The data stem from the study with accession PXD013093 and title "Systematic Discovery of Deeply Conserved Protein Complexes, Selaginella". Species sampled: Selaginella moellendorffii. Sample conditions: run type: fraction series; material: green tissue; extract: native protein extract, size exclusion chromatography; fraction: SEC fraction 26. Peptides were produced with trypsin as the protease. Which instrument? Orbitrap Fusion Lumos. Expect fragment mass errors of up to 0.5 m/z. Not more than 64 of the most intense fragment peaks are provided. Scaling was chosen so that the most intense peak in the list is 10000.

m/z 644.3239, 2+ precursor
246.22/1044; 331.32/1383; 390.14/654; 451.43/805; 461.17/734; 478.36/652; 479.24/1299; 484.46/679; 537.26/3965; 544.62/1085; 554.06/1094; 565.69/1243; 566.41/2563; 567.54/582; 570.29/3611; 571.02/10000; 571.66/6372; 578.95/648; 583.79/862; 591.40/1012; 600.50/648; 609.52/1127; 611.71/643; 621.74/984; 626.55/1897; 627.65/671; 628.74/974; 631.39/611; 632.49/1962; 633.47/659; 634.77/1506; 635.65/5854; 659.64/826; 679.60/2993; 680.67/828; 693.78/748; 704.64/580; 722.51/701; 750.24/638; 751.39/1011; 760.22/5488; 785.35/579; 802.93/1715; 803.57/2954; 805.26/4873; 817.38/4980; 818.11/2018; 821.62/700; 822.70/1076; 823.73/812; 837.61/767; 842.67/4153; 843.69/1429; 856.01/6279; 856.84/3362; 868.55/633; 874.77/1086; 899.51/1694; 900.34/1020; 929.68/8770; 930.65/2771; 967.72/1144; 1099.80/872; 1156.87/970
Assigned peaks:
| m/z | ion |
|---|---|
| 929.68 | y7 |
| 635.65 | p-18^2+ |
| 842.67 | y6 |
| 679.60 | y5 |
| 930.65 | y7 M+1 |
| 566.41 | y4 |
| 843.69 | y6 M+1 |
| 331.32 | a4 |
| 609.52 | b6 |
| 246.22 | b3 |
| 591.40 | b6-18 |
| 1156.87 | y10 |
| 1099.80 | y9 |
| 680.67 | y5 M+1 |
| 451.43 | y3 |
| 837.61 | b8 |
| 722.51 | b7 |
| 578.95 | y10^2+ |
| 567.54 | y4 M+1 |
| 704.64 | b7-18 |
First choice: MGGLSYLDYLR
Match confidence: 0.99
Mods: none; Theoretical neutral mass: 1286.6329 Da; Precursor mass error: +0.3 ppm; Observed mass: 1286.633 Da